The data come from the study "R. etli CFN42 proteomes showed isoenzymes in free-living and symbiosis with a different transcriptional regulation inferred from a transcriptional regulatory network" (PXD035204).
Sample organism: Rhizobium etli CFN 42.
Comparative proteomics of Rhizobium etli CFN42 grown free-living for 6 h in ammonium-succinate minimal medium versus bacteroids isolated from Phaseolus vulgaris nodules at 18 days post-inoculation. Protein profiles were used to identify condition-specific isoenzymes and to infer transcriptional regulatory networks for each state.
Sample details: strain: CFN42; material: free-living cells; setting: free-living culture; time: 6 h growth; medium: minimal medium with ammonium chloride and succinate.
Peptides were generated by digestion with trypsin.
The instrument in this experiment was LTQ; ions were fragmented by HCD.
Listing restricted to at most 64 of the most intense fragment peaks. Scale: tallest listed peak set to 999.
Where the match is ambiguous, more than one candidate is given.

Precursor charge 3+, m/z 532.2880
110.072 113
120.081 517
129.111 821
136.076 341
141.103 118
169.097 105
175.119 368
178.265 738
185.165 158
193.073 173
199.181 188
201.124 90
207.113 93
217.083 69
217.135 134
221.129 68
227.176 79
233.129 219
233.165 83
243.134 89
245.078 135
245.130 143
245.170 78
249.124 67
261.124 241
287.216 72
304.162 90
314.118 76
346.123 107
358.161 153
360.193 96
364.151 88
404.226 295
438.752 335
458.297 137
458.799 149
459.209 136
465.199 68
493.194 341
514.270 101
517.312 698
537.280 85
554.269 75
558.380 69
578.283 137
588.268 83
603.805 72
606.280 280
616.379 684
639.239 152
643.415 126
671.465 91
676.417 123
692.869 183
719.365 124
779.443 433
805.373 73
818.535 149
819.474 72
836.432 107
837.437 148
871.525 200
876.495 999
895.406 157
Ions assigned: 175.12: y1; 404.23: y3; 517.31: y4; 616.38: y5; 779.44: y6; 876.50: y7; 438.75: y7^2; 249.12: b2; 364.15: b3; 493.19: b4; 606.28: b5; 719.37: b6; 588.27: b5-18; 221.13: a2; 465.20: a4; 578.28: a5; 199.18: int(II-28); 217.08: int(TD); 227.18: int(II); 233.13: int(PY-28); 243.13: int(EI); 245.08: int(DE); 261.12: int(PY); 346.12: int(TDE); 358.16: int(DEI); 360.19: int(PYV); 459.21: int(TDEI); 120.08: F immonium; 136.08: Y immonium
Leading candidate: FTDEIIPYVIQTR (almost certain)
Modifications: none; Chemical formula: C74H115N17O22; Monoisotopic mass: 1593.8403 Da; Precursor error: +1.2 ppm; Cleavages seen: 10 of 12; Protein: Beta-ketothiolase (phbAch, Q2K324); Position in protein: 196-208; Taxon: Rhizobium etli; Neutral mass: 1593.842 Da